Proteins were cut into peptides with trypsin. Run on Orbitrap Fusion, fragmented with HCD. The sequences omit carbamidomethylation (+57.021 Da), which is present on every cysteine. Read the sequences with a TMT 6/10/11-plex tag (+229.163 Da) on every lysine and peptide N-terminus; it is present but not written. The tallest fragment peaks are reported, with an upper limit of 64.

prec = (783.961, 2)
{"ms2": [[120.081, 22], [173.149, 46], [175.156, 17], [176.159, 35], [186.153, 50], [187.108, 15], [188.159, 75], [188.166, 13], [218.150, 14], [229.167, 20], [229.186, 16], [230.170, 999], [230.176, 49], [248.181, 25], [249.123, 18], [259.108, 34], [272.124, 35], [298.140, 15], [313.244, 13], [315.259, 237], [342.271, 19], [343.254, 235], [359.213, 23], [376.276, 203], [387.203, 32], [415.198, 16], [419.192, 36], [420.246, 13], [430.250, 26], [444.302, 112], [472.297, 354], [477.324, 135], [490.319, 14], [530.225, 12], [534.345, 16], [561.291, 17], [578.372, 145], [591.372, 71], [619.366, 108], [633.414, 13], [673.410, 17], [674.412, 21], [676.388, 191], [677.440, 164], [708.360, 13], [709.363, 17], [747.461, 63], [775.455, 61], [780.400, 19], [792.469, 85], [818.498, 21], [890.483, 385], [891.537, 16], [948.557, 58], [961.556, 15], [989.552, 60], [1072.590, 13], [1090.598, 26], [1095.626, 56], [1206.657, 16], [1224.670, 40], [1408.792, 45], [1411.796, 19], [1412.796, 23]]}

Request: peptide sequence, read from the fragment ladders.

The precursor ion at m/z 783.961 carries charge 2+, so its neutral mass is 1565.907 Da.

The y ions, taken from the C-terminus, build up from water plus a proton (19.018):
y1 376.276: +357.258 = K(+229.16)
y2 477.324: +101.048 = T
y3 578.372: +101.048 = T
y4 677.440: +99.068 = V
y5 792.469: +115.029 = D
y6 891.537: +99.068 = V
y7 948.557: +57.020 = G
y8 1095.626: +147.069 = F
y9 1224.670: +129.044 = E
MH+ minus the last y ion: 342.24 = L/I with the terminal +229.16

b ions read from the N-terminal end; the starting point is a proton (1.007):
b1 343.254: +342.247 = L/I with the terminal +229.16
b2 472.297: +129.043 = E
b3 619.366: +147.069 = F
b4 676.388: +57.022 = G
b5 775.455: +99.067 = V
b6 890.483: +115.028 = D
b7 989.552: +99.069 = V
b8 1090.598: +101.046 = T
Spacing between the final b ion and MH+ minus water: 458.31 = a mass that would fit K(+229.16) + T

IEFGVDVTTK matches; calculated mass 1565.907 Da. The masses do not tell L from I, so that choice is not read from the ladders.

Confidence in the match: confident
Fragment matches: 230.170 = tag ion, 890.483 = b6, 472.297 = b2, 315.259 = a1, 343.254 = b1, 376.276 = y1, 676.388 = b4, 677.440 = y4, 578.372 = y3, 477.324 = y2, 444.302 = a2, 619.366 = b3, 792.469 = y5, 591.372 = a3, 747.461 = a5, 775.455 = b5, 989.552 = b7, 948.557 = y7, 1095.626 = y8, 1224.670 = y9, 419.192 = int(FGVD), 272.124 = int(GVD), 1090.598 = b8, 120.081 = immonium F, 1206.657 = y9-H2O, 891.537 = y6, 961.556 = a7, 1072.590 = b8-H2O